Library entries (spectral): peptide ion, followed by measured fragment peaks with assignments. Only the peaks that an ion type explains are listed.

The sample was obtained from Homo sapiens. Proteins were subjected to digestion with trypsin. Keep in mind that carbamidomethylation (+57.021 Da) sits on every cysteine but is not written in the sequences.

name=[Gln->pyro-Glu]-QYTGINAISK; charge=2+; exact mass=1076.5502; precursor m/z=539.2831
129.102:35 y1-H2O
130.087:12 y1-NH3
136.075:45 Imm-Y
147.112:24 y1
159.076:13 internal TG
186.088:12 internal NA
201.124:15 internal IS
234.145:70 y2
247.109:30 a2
275.103:12 b2
299.170:15 internal INA
347.229:22 y3
356.192:20 internal GINA
358.140:58 b3-H2O
376.151:34 b3
415.162:43 b4-H2O
418.262:20 y4
433.173:17 b4
515.285:12 y5-NH3
532.308:100 y5
645.393:37 y6
702.415:76 y7
Probability correct: 99%

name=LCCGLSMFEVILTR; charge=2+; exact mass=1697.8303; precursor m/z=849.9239
120.081:56 Imm-F
133.043:20 Imm-C(cam)
175.119:19 y1
199.181:20 internal IL-CO
227.175:11 internal IL
246.128:12 a2
274.121:50 b2
331.141:16 internal CGL
389.246:17 y3
502.333:12 y4
601.401:13 y5
730.439:12 y6
877.513:36 y7
1008.552:27 y8
1095.589:100 y9
1208.669:15 y10
1265.691:52 y11
1425.726:46 y12
Probability correct: 99%